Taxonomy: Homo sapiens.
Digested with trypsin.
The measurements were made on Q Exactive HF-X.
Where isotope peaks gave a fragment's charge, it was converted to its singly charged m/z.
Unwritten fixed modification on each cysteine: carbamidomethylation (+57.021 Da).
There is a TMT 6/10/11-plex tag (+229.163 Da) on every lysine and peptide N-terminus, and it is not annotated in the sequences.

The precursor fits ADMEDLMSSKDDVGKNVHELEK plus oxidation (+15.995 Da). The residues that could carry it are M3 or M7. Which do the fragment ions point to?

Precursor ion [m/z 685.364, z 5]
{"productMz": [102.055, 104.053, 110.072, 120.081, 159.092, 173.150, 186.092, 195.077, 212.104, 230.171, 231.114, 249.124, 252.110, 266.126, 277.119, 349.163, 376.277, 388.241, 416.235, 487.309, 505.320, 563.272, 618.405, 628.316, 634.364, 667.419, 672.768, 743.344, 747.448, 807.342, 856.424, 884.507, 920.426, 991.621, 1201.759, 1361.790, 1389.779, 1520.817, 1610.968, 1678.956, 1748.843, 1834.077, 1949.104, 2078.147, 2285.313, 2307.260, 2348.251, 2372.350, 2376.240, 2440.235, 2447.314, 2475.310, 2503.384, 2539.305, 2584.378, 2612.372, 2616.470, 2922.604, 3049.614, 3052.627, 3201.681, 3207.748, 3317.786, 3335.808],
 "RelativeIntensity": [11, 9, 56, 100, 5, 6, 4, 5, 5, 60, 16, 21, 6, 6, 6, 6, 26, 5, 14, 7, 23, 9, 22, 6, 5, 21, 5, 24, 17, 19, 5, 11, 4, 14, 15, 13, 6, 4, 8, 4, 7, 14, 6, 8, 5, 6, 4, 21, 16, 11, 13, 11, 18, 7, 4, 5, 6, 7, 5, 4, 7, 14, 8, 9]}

The modification is on M3: ADM[Oxidation]EDLMSSKDDVGKNVHELEK. The modification must be on M3, not on M7, to fit b3 at 563.272, b5 at 807.342 and y16 at 2503.384.

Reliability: 99%
What each peak is: [(102.055, "immonium E"), (104.053, "immonium M"), (110.072, "immonium H"), (230.171, "intact tag"), (376.277, "y1"), (388.241, "a2"), (416.235, "b2"), (487.309, "y2-H2O"), (505.320, "y2"), (563.272, "b3"), (618.405, "y3"), (628.316, "b4-CH4SO"), (743.344, "b5-CH4SO"), (747.448, "y4"), (807.342, "b5"), (856.424, "b6-CH4SO"), (884.507, "y5"), (920.426, "b6"), (1610.968, "y10"), (1748.843, "b12-CH4SO"), (2285.313, "y14"), (2372.350, "y15"), (2376.240, "b16-CH4SO"), (2440.235, "b16"), (2475.310, "b17-CH4SO"), (2503.384, "y16"), (2539.305, "b17"), (2612.372, "b18-CH4SO"), (2616.470, "y17")]